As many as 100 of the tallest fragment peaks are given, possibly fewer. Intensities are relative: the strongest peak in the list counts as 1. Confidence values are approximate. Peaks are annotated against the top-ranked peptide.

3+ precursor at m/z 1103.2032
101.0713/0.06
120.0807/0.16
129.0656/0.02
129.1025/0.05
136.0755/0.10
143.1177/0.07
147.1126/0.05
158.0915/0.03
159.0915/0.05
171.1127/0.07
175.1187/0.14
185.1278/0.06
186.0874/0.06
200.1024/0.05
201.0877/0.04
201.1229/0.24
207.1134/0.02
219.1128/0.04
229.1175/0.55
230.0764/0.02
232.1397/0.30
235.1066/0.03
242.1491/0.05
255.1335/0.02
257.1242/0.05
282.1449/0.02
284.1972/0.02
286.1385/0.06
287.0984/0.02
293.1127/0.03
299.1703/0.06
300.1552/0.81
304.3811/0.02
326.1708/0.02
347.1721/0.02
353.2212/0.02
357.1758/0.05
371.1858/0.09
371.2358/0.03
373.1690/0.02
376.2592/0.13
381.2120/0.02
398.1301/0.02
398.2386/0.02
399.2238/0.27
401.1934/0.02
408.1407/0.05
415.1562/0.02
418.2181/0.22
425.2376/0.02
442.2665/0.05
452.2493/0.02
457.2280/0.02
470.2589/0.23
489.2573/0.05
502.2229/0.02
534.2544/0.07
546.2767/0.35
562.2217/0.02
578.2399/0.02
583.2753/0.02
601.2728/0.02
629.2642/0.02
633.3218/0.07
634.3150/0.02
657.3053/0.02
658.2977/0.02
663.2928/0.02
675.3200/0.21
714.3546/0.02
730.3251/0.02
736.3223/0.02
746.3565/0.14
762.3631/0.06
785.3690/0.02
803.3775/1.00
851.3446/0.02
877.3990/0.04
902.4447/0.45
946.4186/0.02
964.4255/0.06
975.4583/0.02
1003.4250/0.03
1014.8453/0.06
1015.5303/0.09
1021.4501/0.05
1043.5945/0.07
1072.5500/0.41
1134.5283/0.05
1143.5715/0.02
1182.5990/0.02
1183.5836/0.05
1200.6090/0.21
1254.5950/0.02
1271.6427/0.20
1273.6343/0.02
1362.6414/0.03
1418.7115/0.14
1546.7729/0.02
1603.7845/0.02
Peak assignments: 175.12 -> y(1), 232.14 -> y(2), 418.22 -> y(3), 489.26 -> y(4), 546.28 -> y(5), 675.32 -> y(6), 746.36 -> y(7), 803.38 -> y(8), 902.44 -> y(9), 1015.53 -> y(10), 1072.55 -> y(11), 1200.61 -> y(12), 1271.64 -> y(13), 1418.71 -> y(14), 1546.77 -> y(15), 1603.78 -> y(16), 229.12 -> b(2), 300.16 -> b(3), 399.22 -> b(4), 470.26 -> b(5), 633.32 -> b(6), 762.36 -> b(7), 877.40 -> b(8), 964.43 -> b(9), 1021.45 -> b(10), 1134.53 -> b(11), 1362.64 -> b(13), 158.09 -> y(1)-NH3, 401.19 -> y(3)-NH3, 657.31 -> y(6)-H2O, 658.30 -> y(6)-NH3, 785.37 -> y(8)-H2O, 1182.60 -> y(12)-H2O, 1183.58 -> y(12)-NH3, 282.14 -> b(3)-H2O, 381.21 -> b(4)-H2O, 452.25 -> b(5)-H2O, 946.42 -> b(9)-H2O, 1003.43 -> b(10)-H2O, 201.12 -> a(2), 442.27 -> a(5), 129.07 -> GA internal, 143.12 -> AV-CO internal, 171.11 -> AV internal, 185.13 -> LA internal, 186.09 -> GQ internal, 200.10 -> AQ internal, 201.09 -> AE internal, 207.11 -> AY-CO internal, 219.11 -> FA internal, 230.08 -> DN internal, 235.11 -> AY internal, 242.15 -> AVA internal, 257.12 -> AQG internal, 284.20 -> LAV internal, 286.14 -> GID internal, 287.10 -> DNG internal, 293.11 -> YE internal, 299.17 -> QGL internal, 347.17 -> QFA internal, 357.18 -> VGAE internal, 373.17 -> DSGI internal, 398.24 -> QGLV internal, 408.14 -> YED internal, 415.16 -> DNGQ internal, 457.23 -> DLLD internal, 101.07 -> imm Q, 120.08 -> imm F, 136.08 -> imm Y, 159.09 -> imm W
Best match: DLAVAYEDSGIDLLDNGQFAQGLVGAEGAWGR - secure, 99%
Chemical formula: C145H219N39O50
Calculated monoisotopic mass: 3306.5793 Da
Error: +2.6 ppm
Intensity explained: 89%
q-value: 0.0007
Precursor neutral mass: 3306.588 Da
Order not fixed by the main ion series: D1-L2, D12-L13, L14-N16

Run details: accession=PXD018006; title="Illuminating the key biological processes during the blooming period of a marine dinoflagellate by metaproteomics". The analysed material came from Prorocentrum donghaiense. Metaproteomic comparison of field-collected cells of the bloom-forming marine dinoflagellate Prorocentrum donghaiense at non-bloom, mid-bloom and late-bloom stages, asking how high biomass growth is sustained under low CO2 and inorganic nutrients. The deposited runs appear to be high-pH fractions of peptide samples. Sample conditions: material: cells (field phytoplankton); setting: coastal sea, dinoflagellate bloom area; extract: tryptic peptides, high-pH reversed-phase fraction. enzyme=trypsin. The spectra come from Q Exactive HF, and fragmentation was by HCD.